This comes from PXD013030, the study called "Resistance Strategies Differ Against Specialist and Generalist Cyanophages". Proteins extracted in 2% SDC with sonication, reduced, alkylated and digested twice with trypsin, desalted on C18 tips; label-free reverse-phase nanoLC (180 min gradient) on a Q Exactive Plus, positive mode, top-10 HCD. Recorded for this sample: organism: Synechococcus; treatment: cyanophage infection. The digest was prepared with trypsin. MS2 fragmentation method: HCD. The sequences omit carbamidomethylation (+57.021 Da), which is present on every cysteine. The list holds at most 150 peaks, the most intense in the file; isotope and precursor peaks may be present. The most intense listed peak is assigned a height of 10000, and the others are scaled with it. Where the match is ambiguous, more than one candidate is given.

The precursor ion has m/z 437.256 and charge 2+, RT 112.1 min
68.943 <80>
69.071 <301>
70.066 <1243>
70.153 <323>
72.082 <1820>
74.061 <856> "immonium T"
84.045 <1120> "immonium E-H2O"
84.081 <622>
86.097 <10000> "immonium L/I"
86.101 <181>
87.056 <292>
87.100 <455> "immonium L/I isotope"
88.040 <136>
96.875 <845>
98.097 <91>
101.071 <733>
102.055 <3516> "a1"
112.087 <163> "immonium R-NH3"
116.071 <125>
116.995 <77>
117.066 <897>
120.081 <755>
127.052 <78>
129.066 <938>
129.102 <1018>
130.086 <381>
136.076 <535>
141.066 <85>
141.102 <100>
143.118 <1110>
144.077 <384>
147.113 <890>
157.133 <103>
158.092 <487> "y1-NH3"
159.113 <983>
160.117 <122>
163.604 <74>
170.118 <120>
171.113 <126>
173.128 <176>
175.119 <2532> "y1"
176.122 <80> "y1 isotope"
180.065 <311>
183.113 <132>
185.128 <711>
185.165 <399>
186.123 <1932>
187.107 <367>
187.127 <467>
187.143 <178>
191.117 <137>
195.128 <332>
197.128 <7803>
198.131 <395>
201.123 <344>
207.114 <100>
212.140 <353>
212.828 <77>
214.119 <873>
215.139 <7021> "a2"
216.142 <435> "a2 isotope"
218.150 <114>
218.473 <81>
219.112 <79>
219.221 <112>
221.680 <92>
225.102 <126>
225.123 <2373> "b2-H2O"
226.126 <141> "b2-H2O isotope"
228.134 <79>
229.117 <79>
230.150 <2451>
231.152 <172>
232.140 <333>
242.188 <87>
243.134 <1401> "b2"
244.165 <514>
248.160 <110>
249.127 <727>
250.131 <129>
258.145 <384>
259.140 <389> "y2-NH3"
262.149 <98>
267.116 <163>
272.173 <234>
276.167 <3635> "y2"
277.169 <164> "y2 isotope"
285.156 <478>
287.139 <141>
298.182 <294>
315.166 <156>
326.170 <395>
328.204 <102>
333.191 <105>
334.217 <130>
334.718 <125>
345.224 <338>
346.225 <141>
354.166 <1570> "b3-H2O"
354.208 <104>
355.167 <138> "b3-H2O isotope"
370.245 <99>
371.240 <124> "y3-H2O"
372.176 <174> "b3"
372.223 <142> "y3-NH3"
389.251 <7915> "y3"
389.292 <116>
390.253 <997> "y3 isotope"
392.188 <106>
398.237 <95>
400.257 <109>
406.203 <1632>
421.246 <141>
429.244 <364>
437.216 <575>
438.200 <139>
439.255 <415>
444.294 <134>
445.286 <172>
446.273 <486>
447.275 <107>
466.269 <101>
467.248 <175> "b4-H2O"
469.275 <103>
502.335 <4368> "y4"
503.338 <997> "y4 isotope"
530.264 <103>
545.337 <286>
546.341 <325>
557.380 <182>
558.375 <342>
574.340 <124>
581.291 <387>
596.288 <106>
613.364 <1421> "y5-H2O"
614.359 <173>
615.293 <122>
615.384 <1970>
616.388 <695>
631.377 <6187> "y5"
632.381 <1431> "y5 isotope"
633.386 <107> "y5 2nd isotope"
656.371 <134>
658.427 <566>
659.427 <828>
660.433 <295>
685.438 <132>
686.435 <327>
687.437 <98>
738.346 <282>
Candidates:
1. EIEILTR [98%]
Modifications: none
Theoretical neutral mass: 872.4967 Da
Bond coverage: 5 of 6
Probably mixed in: SVQLVLGR (2+, m/z 436.27): b2 187.11, y2 232.14, b3 315.17, y3 345.22, y4 444.29, y5 557.38, y6 685.44